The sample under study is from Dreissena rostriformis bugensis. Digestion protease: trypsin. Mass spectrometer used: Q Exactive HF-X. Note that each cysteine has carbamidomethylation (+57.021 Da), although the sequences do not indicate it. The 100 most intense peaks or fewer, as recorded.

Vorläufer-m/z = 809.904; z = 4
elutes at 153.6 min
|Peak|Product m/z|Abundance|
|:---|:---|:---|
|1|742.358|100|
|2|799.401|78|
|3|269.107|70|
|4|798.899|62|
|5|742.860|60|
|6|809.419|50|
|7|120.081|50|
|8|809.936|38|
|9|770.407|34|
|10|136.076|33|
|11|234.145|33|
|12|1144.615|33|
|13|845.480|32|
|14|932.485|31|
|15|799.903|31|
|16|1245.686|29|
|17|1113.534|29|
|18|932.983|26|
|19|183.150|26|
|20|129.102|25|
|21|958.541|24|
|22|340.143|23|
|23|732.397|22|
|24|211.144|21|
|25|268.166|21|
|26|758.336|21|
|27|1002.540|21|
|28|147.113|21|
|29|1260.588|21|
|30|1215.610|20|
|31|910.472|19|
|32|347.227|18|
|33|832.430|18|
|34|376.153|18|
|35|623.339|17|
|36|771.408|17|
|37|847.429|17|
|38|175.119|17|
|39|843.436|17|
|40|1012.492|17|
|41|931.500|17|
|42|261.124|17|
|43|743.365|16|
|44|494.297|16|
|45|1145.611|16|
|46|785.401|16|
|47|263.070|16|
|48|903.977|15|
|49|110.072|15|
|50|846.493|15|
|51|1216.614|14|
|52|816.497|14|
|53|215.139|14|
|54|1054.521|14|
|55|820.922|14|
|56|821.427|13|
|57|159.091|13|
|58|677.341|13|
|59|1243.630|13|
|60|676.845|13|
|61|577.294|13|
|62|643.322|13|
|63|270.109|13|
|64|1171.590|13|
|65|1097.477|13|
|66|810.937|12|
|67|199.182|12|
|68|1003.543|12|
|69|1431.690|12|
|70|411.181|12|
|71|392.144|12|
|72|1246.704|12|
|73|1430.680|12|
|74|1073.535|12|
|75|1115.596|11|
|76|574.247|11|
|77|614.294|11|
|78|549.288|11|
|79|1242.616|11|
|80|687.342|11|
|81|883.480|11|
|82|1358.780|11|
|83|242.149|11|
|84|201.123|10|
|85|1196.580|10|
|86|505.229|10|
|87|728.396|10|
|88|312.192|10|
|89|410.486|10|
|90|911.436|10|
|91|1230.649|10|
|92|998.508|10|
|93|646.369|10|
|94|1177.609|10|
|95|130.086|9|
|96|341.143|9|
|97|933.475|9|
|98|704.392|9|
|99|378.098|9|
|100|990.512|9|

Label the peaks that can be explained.
147.113 y1 +K; 234.145 y2 +S; 347.227 y3 +I; 494.297 y4 +F; 623.339 y5 +E; 1260.588 y10; 687.342 y11^2 +L; 1430.680 y12 +G; 820.922 y14^2 +PL; 269.107 b2 +MH; 340.143 b3 +A; 411.181 b4 +A; 574.247 b5 +Y; 843.436 b7 +IR; 1054.521 b10 +PGG; 577.294 b11^2 +V; 742.358 b14^2 +SQD; 798.899 b15^2 +L; 847.429 b16^2 +P; 903.977 b17^2 +L; 932.485 b18^2 +G; 129.102 y1-H2O; 130.086 y1-NH3; 268.166 internal PLG; 110.072 imm H; 120.081 imm F; 136.076 imm Y; 270.109 b2 13C; 341.143 b3 13C; 742.860 b14^2 13C; 743.365 b14^2 13C2; 799.401 b15^2 13C; 799.903 b15^2 13C2; 821.427 y14^2 13C; 932.983 b18^2 13C; 1431.690 y12 13C

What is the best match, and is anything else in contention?
* MHAAYIRPGGVSQDLPLGLMDDIYEFISK (prob. 90%)

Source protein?
Complex I-49kD (DPMN_058193, A0A9D4C1B5, Dreissena polymorpha), residues 226 to 254.